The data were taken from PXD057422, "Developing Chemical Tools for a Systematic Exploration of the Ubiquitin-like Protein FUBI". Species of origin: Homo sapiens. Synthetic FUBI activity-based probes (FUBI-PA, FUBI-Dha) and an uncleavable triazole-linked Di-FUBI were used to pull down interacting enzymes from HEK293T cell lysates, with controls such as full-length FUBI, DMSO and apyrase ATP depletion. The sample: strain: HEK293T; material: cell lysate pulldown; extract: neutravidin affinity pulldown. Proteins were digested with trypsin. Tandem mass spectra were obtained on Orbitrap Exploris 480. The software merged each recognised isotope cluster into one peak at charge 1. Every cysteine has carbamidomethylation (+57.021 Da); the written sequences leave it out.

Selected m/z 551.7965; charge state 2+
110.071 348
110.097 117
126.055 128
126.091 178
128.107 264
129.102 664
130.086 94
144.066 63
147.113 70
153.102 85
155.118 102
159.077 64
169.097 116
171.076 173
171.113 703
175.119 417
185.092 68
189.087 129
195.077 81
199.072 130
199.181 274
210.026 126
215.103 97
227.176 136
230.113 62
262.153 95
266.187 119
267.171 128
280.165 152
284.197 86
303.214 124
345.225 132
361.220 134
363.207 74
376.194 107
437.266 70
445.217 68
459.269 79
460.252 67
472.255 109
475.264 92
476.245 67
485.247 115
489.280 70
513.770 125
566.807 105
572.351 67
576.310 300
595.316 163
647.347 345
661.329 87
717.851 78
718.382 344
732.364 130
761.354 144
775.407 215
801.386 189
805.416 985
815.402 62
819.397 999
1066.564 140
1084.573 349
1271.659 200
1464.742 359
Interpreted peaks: 819.397 = y7, 171.113 = b1, 129.102 = y1-H2O, 801.386 = y7-H2O, 732.364 = y6, 267.171 = b2-NH3, 303.214 = y2, 266.187 = b2-H2O, 130.086 = y1-NH3, 284.197 = b2, 147.113 = y1
Best candidate: (ac)-KLSEADNRK
Confidence: fairly high, 85%
Also possible: none of these (very low, 15%)
Monoisotopic mass: 1101.5778 Da | Share of listed intensity explained: 28% | Backbone bonds with an ion: 5 of 8 | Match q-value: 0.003 | Protein's organism: Homo sapiens | Order taken from the database: E4-N7